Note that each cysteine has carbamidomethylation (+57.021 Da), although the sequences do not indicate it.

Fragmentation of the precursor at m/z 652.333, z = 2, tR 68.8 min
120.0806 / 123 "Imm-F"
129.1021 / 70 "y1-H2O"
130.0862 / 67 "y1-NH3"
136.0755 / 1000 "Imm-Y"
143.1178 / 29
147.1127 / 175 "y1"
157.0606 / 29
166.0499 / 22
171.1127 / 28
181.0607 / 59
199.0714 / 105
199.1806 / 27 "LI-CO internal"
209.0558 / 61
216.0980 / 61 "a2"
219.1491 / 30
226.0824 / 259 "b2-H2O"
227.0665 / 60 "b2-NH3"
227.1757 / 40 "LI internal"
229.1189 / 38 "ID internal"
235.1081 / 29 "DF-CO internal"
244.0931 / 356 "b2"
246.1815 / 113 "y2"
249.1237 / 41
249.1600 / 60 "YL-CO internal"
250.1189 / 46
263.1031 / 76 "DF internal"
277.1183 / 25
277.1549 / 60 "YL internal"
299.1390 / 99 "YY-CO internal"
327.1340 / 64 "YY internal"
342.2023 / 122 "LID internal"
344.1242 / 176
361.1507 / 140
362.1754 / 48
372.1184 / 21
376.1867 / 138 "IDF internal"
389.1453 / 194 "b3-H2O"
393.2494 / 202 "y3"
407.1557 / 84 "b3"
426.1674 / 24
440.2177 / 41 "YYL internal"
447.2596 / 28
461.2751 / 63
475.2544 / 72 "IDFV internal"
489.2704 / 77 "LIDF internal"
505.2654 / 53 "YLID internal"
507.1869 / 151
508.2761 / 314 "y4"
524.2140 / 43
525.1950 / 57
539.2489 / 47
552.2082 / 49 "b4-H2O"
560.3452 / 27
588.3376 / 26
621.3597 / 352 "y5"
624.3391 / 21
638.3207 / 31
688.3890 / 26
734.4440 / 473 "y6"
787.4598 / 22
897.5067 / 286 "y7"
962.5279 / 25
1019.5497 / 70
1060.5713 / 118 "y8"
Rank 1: ENYYLIDFVK, 0.99
Mods: none
Elemental formula: C63H90N12O18
Calculated mass: 1302.6496 Da
Matched intensity: 78%
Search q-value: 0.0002
Species: Dehalobacter restrictus
Order not fixed by the main ion series: E1-N2

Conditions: The sample was prepared from Dehalobacter restrictus. Enzyme: trypsin. Note that the data were acquired on Orbitrap Exploris 480 with HCD fragmentation.